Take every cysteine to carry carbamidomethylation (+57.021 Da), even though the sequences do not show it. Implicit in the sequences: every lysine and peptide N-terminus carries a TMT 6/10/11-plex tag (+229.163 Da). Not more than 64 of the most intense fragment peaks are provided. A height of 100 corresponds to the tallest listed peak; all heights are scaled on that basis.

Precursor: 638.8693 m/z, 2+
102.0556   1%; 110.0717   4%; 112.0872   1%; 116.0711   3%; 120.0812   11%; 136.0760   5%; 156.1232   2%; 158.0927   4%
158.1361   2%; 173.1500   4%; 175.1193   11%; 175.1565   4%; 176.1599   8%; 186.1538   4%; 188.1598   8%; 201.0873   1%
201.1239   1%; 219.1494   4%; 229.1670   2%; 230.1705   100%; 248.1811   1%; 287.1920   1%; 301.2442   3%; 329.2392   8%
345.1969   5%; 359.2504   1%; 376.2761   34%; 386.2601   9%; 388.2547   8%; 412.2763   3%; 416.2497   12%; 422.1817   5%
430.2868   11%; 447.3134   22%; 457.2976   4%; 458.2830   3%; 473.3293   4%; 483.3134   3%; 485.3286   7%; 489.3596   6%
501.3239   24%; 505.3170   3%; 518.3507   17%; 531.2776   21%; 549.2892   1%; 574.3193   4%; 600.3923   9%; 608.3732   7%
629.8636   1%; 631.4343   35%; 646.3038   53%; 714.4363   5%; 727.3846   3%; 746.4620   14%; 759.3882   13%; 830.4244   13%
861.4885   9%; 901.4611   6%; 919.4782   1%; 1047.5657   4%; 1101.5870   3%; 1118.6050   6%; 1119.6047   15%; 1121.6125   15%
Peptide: WDDLAAK 99%
PTMs: only the fixed ones | Theoretical neutral mass: 1275.7229 Da | Precursor mass error: +0.9 ppm | Cleavages seen: 6 of 6 | Precursor neutral mass: 1275.724 Da | Stretches of unproven order: none
Explained peaks:
ion	m/z
y1	376.2761
y2	447.3134
y3	518.3507
y4	631.4343
y5	746.4620
y6	861.4885
b1	416.2497
b2	531.2776
b3	646.3038
b4	759.3882
b5	830.4244
b6	901.4611
y1-17	359.2504
y2-17	430.2868
y3-17	501.3239
a1	388.2547
p-18^2+	629.8636
intact tag	230.1705

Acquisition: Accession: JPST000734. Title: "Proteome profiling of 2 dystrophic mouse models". Sample: Mus musculus. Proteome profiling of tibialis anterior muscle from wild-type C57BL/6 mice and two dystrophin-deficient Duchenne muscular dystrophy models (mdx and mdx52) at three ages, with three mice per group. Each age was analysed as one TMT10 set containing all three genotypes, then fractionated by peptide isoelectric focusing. Sample details: strain: C57BL/6 background; material: tibialis anterior muscle; health: mixed: healthy and Duchenne muscular dystrophy models; time: 16 weeks of age; multiplexed genotypes: wild type, mdx, mdx52 (3 mice each); fraction: IEF fraction 26. Proteolysis: trypsin. Spectra were acquired by HCD fragmentation; the instrument was Q Exactive.